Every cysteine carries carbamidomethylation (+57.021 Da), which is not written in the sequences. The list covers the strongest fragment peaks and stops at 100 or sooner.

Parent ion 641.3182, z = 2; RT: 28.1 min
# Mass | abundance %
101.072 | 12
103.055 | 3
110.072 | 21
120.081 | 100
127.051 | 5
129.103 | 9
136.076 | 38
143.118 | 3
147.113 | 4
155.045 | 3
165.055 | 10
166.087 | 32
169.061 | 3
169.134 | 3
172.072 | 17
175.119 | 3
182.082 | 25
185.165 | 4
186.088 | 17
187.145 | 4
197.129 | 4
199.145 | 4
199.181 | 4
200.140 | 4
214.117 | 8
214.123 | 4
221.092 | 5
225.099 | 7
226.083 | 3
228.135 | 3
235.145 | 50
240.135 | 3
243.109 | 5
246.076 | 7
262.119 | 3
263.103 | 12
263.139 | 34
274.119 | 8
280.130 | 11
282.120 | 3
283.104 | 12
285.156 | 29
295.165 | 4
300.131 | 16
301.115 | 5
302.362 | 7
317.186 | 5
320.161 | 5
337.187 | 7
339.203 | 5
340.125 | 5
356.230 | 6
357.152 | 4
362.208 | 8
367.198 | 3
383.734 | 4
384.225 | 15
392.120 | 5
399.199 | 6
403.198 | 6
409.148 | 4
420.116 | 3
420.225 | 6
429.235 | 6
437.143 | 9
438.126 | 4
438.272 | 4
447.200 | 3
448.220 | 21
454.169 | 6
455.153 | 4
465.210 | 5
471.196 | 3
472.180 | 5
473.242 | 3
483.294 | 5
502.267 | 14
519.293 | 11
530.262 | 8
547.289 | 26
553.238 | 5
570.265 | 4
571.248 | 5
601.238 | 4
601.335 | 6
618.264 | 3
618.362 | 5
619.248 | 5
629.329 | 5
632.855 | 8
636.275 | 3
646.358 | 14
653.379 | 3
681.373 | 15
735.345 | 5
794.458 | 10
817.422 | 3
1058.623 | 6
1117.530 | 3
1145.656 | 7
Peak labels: [(166.087, "y1 +F"), (280.130, "y2 +N"), (465.210, "y4 +QG"), (636.275, "y6 +GN"), (735.345, "y7 +V"), (263.139, "b2 +YV"), (320.161, "b3 +G"), (448.220, "b4 +Q"), (547.289, "b5 +V"), (646.358, "b6 +V"), (817.422, "b8 +GN"), (262.119, "y2-H2O"), (263.103, "y2-NH3"), (447.200, "y4-H2O"), (619.248, "y6-NH3"), (530.262, "b5-NH3"), (629.329, "b6-NH3"), (235.145, "a2"), (420.225, "a4"), (519.293, "a5"), (618.362, "a6"), (172.072, "internal GN"), (186.088, "internal GQ"), (199.145, "internal VV"), (200.140, "internal QV-CO"), (228.135, "internal QV"), (243.109, "internal NQ"), (285.156, "internal VGQ"), (300.131, "internal GNQ"), (357.152, "internal GNQG"), (384.225, "internal VGQV"), (399.199, "internal VGNQ"), (101.072, "Imm-Q"), (120.081, "Imm-F"), (136.076, "Imm-Y")]
ID: YVGQVVGNQGNF
Assignment confidence: near certain
Molecular formula: C57H84N16O18 | Precursor mass error: +5.4 ppm | Explained intensity: 58% | Precursor neutral mass: 1280.622 Da | Peptide ends: one end was not made by the enzyme

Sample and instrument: The material is from Legionella pneumophila. Proteins were digested with trypsin. Run on Q Exactive, fragmented with HCD.